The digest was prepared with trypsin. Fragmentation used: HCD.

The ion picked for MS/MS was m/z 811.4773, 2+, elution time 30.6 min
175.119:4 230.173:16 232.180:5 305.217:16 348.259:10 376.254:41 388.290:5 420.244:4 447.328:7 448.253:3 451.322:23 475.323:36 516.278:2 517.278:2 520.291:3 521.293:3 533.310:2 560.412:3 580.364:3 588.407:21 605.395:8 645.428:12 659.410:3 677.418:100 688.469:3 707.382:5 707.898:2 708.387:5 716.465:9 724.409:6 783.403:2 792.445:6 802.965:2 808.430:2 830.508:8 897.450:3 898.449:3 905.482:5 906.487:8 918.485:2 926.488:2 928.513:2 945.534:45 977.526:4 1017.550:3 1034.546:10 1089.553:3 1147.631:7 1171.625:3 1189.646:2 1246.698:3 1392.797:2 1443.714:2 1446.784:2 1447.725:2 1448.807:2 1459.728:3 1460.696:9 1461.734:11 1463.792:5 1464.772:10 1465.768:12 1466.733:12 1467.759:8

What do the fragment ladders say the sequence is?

At charge 2+, a precursor m/z of 811.4773 gives a neutral mass of 1620.940 Da.

The y-ion series, read from the C-terminus, with a start of 19.018 (water plus a proton):
y1 451.322: +432.304 = K(+304.21)
y2 580.364: +129.042 = E
y3 677.418: +97.054 = P
y4 792.445: +115.027 = D
y5 906.487: +114.042 = N
y6 977.526: +71.039 = A
y7 1034.546: +57.020 = G
y8 1147.631: +113.085 = L/I
y9 1246.698: +99.067 = V
Going from the last y ion to the whole peptide (MH+): 375.25 = A with the terminal +304.21

b ions in order from the N-terminus, measured from a proton (1.007):
b1 376.254: +375.247 = A with the terminal +304.21
b2 475.323: +99.069 = V
b3 588.407: +113.084 = L/I
b4 645.428: +57.021 = G
b5 716.465: +71.037 = A
b6 830.508: +114.043 = N
b7 945.534: +115.026 = D
b9 1171.625: +226.091 = a gap that could be E + P
MH+ less water exceeds the last b ion by 432.31, corresponding to K(+304.21)

Peptide: [+304.2071]-AVLGANDPEK[+304.2071] | calculated mass: 1620.933 Da. Telling L from I takes more than these masses.

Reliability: very strong, 99%
Interpreted peaks: 677.42 -> y3, 945.53 -> b7, 376.25 -> b1, 475.32 -> b2, 451.32 -> y1, 588.41 -> b3, 305.22 -> whole tag, 645.43 -> b4, 1034.55 -> y7, 348.26 -> a1, 716.47 -> b5, 906.49 -> y5, 830.51 -> b6, 1147.63 -> y8, 447.33 -> a2, 792.45 -> y4, 977.53 -> y6, 580.36 -> y2, 1246.70 -> y9, 688.47 -> a5, 1171.63 -> b9, 560.41 -> a3, 659.41 -> y3-H2O, 928.51 -> b7-NH3, 802.97 -> precursor-NH3^2